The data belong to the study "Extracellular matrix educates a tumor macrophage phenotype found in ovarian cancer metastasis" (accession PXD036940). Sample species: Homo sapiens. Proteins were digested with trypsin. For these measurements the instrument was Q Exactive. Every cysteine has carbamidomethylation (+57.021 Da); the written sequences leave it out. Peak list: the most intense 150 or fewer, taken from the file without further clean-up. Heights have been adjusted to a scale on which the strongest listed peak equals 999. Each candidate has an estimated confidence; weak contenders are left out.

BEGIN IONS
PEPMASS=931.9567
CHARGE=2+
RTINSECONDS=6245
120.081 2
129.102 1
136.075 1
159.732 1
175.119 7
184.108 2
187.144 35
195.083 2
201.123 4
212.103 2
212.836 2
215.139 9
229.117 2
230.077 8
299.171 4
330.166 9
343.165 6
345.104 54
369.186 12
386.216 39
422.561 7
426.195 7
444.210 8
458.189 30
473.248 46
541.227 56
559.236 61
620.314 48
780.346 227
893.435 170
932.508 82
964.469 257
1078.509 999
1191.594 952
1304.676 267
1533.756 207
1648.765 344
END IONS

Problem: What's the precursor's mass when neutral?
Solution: M = (m/z − 1.00728) × 2 = 1861.899 Da.

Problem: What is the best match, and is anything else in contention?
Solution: TLDGGDIINALCFSPNR - 99%

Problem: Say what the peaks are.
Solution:
* 120.081 = F immonium
* 175.119 = y1
* 184.108 = int PN-CO
* 187.144 = a2
* 201.123 = int LD-CO
* 212.103 = int PN
* 215.139 = b2
* 229.117 = int LD
* 230.077 = int DGG
* 299.171 = int INA
* 330.166 = b3
* 345.104 = int DGGD
* 369.186 = y3-NH3
* 386.216 = y3
* 426.195 = b5-H2O
* 444.210 = b5
* 473.248 = y4
* 541.227 = b6-H2O
* 559.236 = b6
* 620.314 = y5
* 780.346 = y6
* 893.435 = y7
* 964.469 = y8
* 1078.509 = y9
* 1191.594 = y10
* 1304.676 = y11
* 1533.756 = y14
* 1648.765 = y15

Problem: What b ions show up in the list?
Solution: b2, b3, b5 and b6.

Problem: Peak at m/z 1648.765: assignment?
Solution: m/z 1648.765 = y15; the last 15 residues (DGGDIINALCFSPNR), charge 1+.

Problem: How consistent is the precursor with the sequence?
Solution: From the calculated m/z, 931.9569, an error of -0.2 ppm follows.

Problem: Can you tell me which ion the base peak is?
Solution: The annotation at m/z 1078.509 is y9, which stands for the last 9 residues (NALCFSPNR), charge 1+.